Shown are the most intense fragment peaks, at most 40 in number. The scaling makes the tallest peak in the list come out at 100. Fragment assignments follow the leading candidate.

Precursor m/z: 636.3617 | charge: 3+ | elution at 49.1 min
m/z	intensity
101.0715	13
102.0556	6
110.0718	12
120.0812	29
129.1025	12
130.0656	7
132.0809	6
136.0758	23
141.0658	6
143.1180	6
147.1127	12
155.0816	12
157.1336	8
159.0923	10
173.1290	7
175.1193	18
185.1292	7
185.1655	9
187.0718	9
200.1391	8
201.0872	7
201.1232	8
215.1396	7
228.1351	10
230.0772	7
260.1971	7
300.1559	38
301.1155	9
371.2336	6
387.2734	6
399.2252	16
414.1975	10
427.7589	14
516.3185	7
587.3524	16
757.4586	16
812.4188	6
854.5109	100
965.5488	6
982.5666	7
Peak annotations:
175.12	y1 +R
387.27	y3 +VI
516.32	y4 +E
587.35	y5 +A
757.46	y7 +GI
854.51	y8 +P
427.76	y8(2+)
982.57	y9 +Q
187.07	b2 +AD
300.16	b3 +L
399.23	b4 +V
812.42	b8
965.55	y9-17
155.08	internal PG
157.13	internal IA-28
185.13	internal IA
200.14	internal NL-28
201.09	internal AE
228.14	internal NL
230.08	internal DN
301.12	internal ADN
414.20	internal IADN
101.07	Imm-Q
102.06	Imm-E
Best candidate: ADLVIADNLQPGIAEVIR
Estimated probability: 99%
Calculated mass: 1906.0524 Da
Residues whose order the peaks leave open: A1-D2, I5-N8, G12-I13, V16-I17

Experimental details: Digestion protease: trypsin. The peptides were measured on Q Exactive.